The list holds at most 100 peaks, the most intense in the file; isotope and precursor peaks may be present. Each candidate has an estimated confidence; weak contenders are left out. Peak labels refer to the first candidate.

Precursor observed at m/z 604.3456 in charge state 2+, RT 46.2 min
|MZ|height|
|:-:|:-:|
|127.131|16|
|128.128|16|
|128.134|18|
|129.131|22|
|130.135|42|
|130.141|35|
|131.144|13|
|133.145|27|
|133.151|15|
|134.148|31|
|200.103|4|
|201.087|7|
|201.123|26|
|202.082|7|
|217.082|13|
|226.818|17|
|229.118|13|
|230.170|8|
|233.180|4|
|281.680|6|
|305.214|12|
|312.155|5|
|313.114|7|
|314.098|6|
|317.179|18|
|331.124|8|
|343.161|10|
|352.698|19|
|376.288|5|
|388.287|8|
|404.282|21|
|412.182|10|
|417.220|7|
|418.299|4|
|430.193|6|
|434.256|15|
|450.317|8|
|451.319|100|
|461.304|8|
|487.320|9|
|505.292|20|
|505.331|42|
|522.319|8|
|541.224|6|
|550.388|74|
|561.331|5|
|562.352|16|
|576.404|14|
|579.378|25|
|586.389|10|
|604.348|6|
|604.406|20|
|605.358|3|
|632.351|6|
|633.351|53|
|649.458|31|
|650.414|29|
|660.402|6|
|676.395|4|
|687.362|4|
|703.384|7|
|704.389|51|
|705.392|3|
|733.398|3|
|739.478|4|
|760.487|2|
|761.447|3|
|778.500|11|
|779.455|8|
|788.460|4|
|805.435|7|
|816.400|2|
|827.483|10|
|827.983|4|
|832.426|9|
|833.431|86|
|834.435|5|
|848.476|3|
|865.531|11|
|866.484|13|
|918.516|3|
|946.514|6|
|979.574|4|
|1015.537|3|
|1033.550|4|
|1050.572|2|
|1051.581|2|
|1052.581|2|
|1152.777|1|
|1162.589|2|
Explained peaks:
ion	m/z
y1	451.319
y2	550.388
y3	649.458
y4	778.500
y5	865.531
y6	979.574
b2	229.118
b3	343.161
b4	430.193
y4-H2O	760.487
b4-H2O	412.182
b5-H2O	541.224
a2	201.123
precursor²⁺	604.348
int NSE-H2O	313.114
int NSE	331.124
cleaved tag	305.214
reporter ion	127.131
reporter ion	128.128
reporter ion	128.134
reporter ion	129.131
reporter ion	130.135
reporter ion	130.141
reporter ion	131.144
reporter ion	133.145
reporter ion	133.151
reporter ion	134.148
Match: DLNSEVVK[TMTpro]
Match confidence: 99%
Modified residues: a TMTpro tag on K8
Precursor error: -1.2 ppm
Share of listed intensity explained: 45%
Backbone bonds with an ion: 6 of 7
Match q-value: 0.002
Organism: Bdellovibrio bacteriovorus
Precursor neutral mass: 1206.677 Da

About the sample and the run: The protease here was trypsin. Instrument for these spectra: Orbitrap Fusion Lumos.